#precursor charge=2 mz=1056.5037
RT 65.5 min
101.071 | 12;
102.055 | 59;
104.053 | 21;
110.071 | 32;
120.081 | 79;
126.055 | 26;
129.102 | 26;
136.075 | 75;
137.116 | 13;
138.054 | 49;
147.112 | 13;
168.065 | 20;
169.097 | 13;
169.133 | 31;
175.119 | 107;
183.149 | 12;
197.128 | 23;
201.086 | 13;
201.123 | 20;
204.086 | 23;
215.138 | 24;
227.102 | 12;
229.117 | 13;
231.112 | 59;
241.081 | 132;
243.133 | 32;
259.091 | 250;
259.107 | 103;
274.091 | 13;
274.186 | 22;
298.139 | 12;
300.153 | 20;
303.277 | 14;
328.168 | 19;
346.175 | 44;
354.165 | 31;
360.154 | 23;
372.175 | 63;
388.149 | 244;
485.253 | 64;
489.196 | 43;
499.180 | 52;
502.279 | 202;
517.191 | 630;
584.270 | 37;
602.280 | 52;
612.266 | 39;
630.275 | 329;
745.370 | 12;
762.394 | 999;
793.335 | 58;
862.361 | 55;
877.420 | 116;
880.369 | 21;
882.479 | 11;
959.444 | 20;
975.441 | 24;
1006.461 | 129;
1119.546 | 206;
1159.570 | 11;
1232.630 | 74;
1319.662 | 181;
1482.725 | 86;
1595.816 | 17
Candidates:
  [-17.0265]-QFEELYSLLEDPYPMVR, probability 0.99
Elemental formula: C98H142N20O30S; Error: +0.3 ppm; Cleavages seen: 13 of 16; Protein: Condensin-2 complex subunit G2 (NCAPG2, Q86XI2); Location: 377-393; Taxon: Homo sapiens; Precursor neutral mass: 2110.993 Da; Residues whose order the peaks leave open: Q1-F2, P12-Y13, P14-M15
Ions assigned:
  175.119 y1
  274.186 y2
  502.279 y4
  762.394 y6
  877.420 y7
  1006.461 y8
  1119.546 y9
  1232.630 y10
  1319.662 y11
  1482.725 y12
  1595.816 y13
  259.107 b2
  388.149 b3
  517.191 b4
  630.275 b5
  793.335 b6
  880.369 b7
  485.253 y4-17
  745.370 y6-17
  499.180 b4-18
  612.266 b5-18
  862.361 b7-18
  975.441 b8-18
  231.112 a2
  360.154 a3
  489.196 a4
  602.280 a5
  201.123 internal SL
  215.138 internal EL-28
  241.081 internal EE-18
  243.133 internal EL
  259.091 internal EE
  328.168 internal PMV
  354.165 internal EEL-18
  372.175 internal EEL
  101.071 imm. Q
  102.055 imm. E
  104.053 imm. M
  120.081 imm. F
  136.075 imm. Y

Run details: Sample source (organism): Homo sapiens. Digestion protease: trypsin. Fragmentation type: HCD.